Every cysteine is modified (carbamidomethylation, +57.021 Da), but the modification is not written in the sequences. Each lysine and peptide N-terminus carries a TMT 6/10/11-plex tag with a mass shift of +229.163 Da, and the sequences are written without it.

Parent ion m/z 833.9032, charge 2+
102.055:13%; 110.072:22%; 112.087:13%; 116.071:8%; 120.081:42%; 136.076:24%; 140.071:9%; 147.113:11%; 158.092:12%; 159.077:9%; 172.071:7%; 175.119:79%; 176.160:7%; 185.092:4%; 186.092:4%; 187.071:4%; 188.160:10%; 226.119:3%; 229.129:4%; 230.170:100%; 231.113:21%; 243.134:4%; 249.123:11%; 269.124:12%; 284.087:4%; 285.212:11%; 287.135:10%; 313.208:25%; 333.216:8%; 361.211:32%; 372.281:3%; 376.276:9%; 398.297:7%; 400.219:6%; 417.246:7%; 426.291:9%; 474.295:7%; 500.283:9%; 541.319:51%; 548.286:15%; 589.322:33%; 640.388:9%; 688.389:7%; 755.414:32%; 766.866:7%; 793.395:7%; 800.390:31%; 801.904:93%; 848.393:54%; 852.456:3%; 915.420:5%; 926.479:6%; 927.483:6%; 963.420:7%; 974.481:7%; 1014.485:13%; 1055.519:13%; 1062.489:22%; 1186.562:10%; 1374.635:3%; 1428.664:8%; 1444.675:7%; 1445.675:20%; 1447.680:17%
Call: MLDVDGNEM[Oxidation]IER
Certainty: 65%
Could also be: M[Oxidation]LDVDGNEMIER (confidence 35%)
Peaks accounted for, taking the likeliest candidate: 175.119 (y1+ +R), 417.246 (y3+ +IE), 361.211 (b1+ +M), 474.295 (b2+ +L), 589.322 (b3+ +D), 688.389 (b4+ +V), 974.481 (b7+ +DGN), 158.092 (y1-NH3+), 287.135 (y2-NH3+), 400.219 (y3-NH3+), 500.283 (y4-CH4SO+), 800.390 (y7-CH4SO+), 915.420 (y8-CH4SO+), 1014.485 (y9-CH4SO+), 1186.562 (b9-CH4SO+), 333.216 (a1+), 801.904 (parent-CH4SO++), 102.055 (E immonium), 112.087 (R-NH3 immonium), 230.170 (intact tag)

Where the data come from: Biological source: Mus musculus. Conditions of this sample: strain: C57BL/6 background; material: tibialis anterior muscle; health: mixed: healthy and Duchenne muscular dystrophy models; multiplexed genotypes: wild type, mdx, mdx52 (3 mice each); fraction: IEF fraction 08. enzyme=trypsin. For these measurements the instrument was Q Exactive and fragmentation was done by HCD.